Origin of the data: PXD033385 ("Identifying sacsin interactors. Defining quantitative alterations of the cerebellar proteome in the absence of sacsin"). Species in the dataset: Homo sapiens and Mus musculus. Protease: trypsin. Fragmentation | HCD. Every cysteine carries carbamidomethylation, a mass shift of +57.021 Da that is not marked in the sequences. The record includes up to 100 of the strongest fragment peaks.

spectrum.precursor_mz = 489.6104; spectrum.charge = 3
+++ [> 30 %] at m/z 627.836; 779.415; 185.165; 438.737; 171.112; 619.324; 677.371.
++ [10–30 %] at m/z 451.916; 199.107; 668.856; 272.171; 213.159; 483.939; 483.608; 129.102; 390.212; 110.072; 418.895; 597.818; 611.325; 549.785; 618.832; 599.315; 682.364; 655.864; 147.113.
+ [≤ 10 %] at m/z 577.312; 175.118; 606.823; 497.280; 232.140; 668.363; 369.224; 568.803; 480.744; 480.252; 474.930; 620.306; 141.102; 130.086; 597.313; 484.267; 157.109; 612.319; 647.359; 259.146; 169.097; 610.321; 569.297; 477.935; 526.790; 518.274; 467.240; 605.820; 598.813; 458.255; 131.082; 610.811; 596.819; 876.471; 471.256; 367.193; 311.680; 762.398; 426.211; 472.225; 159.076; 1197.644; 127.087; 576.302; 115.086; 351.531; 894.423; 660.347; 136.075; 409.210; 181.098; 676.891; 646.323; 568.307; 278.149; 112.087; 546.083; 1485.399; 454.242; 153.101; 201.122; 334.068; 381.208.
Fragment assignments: y1 175.118, y2 232.140, y3(2+) 181.098, y4(2+) 259.146, y5 646.323, y7(2+) 458.255, y8(2+) 526.790, y9(2+) 577.312, y10(2+) 627.836, y10(3+) 418.895, y11(2+) 677.371, y11(3+) 451.916, b2 213.159, y1-18 157.109, y8-17(2+) 518.274, y9-18(2+) 568.307, y9-17(2+) 568.803, y10-18(2+) 618.832, y10-17(2+) 619.324, y11-18(2+) 668.363, y11-17(2+) 668.856, a2 185.165, p-18(3+) 483.608, p-17(3+) 483.939, int VT 201.122, H immonium 110.072, R-17 immonium 112.087
Top candidate: IVTTHIREREGR [0.99]
Modifications: none
Elemental formula: C61H107N23O19
Monoisotopic mass: 1465.8114 Da
Share of listed intensity explained: 47%
Backbone bonds with an ion: 10 of 11
Residues whose order the peaks leave open: I6-R7